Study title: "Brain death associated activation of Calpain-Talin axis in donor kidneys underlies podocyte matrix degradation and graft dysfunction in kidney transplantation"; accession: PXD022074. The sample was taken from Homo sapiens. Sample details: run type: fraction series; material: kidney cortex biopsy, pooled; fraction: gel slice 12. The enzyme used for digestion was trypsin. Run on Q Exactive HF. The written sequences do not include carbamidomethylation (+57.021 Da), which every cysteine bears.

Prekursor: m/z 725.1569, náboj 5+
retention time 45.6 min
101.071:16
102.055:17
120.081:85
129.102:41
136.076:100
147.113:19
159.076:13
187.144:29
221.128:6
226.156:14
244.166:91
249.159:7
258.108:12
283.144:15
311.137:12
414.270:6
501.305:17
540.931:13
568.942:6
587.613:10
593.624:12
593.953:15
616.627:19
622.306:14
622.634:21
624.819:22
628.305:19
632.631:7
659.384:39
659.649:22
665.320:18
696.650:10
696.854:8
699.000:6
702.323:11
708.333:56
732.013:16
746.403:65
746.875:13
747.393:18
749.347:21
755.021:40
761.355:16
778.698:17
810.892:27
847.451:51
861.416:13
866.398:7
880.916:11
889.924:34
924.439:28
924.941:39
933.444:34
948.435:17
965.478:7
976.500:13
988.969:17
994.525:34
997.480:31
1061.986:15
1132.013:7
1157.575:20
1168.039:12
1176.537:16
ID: KLLNEASTTHHCVETGSQEASAIYFTSGTSGLPK (almost certain, 99%)
Mods: only the fixed ones; Monoisotopic mass: 3620.7417 Da; Explained intensity: 76%; Backbone bonds with an ion: 17 of 33; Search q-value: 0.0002; Precursor neutral mass: 3620.748 Da
Interpreted peaks:
101.071:16 = imm(Q)
102.055:17 = imm(E)
120.081:85 = imm(F)
129.102:41 = y(1)-H2O
136.076:100 = imm(Y)
147.113:19 = y(1)
159.076:13 = AS internal
187.144:29 = ?
221.128:6 = ?
226.156:14 = b(4)-H2O²⁺
244.166:91 = y(2)
249.159:7 = ?
258.108:12 = QE internal
283.144:15 = YF-CO internal
311.137:12 = YF internal
414.270:6 = y(4)
501.305:17 = y(5)
540.931:13 = b(14)³⁺
568.942:6 = ?
587.613:10 = ?
593.624:12 = b(16)³⁺
593.953:15 = b(16)³⁺ iso1
616.627:19 = ?
622.306:14 = ?
622.634:21 = b(17)³⁺
624.819:22 = ?
628.305:19 = ?
632.631:7 = ?
659.384:39 = y(7)
659.649:22 = ?
665.320:18 = b(18)³⁺
696.650:10 = ?
696.854:8 = ?
699.000:6 = ?
702.323:11 = ?
708.333:56 = b(19)³⁺
732.013:16 = b(20)³⁺
746.403:65 = y(8)
746.875:13 = ?
747.393:18 = ?
749.347:21 = ?
755.021:40 = ?
761.355:16 = ?
778.698:17 = ?
810.892:27 = b(14)²⁺
847.451:51 = y(9)
861.416:13 = b(15)²⁺
866.398:7 = ?
880.916:11 = b(16)-H2O²⁺
889.924:34 = b(16)²⁺
924.439:28 = b(17)-H2O²⁺
924.941:39 = b(17)-NH3²⁺
933.444:34 = b(17)²⁺
948.435:17 = ?
965.478:7 = ?
976.500:13 = y(10)-H2O
988.969:17 = b(18)-NH3²⁺
994.525:34 = y(10)
997.480:31 = b(18)²⁺
1061.986:15 = b(19)²⁺
1132.013:7 = b(21)-H2O²⁺
1157.575:20 = y(11)
1168.039:12 = b(22)-NH3²⁺
1176.537:16 = b(22)²⁺